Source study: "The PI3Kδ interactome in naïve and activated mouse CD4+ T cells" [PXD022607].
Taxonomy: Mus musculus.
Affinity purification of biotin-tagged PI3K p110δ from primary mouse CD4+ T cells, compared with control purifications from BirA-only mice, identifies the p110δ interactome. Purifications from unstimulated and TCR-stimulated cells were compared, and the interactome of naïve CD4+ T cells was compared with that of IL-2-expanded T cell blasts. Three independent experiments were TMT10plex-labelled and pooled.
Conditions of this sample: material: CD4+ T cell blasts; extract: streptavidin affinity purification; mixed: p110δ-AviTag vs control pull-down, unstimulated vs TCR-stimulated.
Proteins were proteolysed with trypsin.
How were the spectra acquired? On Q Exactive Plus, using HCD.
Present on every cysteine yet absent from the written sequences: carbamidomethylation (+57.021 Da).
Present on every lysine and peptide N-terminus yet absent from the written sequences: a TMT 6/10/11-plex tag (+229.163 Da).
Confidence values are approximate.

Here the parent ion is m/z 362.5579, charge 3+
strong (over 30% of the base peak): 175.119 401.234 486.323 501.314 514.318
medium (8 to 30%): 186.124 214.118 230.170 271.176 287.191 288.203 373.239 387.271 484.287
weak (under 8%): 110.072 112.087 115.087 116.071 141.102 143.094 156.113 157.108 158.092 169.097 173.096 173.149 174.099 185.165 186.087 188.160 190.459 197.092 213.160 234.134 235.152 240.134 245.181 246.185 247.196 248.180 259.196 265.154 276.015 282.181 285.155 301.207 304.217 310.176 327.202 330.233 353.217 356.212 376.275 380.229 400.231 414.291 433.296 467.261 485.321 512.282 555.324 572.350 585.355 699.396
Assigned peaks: 112.087 -> imm R-NH3, 157.108 -> y1-H2O, 158.092 -> y1-NH3, 175.119 -> y1, 185.165 -> int. VI-CO, 186.087 -> int. AN, 186.124 -> int. NV-CO, 213.160 -> int. VI, 214.118 -> int. NV, 230.170 -> intact tag, 259.196 -> a1, 271.176 -> y2-NH3, 285.155 -> int. ANV, 287.191 -> b1, 288.203 -> y2, 327.202 -> int. NVI, 373.239 -> a2, 387.271 -> y3, 401.234 -> b2, 484.287 -> y4-NH3, 486.323 -> a3, 501.314 -> y4, 514.318 -> b3, 555.324 -> y5-NH3, 572.350 -> y5, 585.355 -> b4, 699.396 -> b5
First choice: GNLANVIR
Assignment confidence: 0.99
Matched intensity: 82%; Neutral mass: 1084.652 Da; Stretches of unproven order: none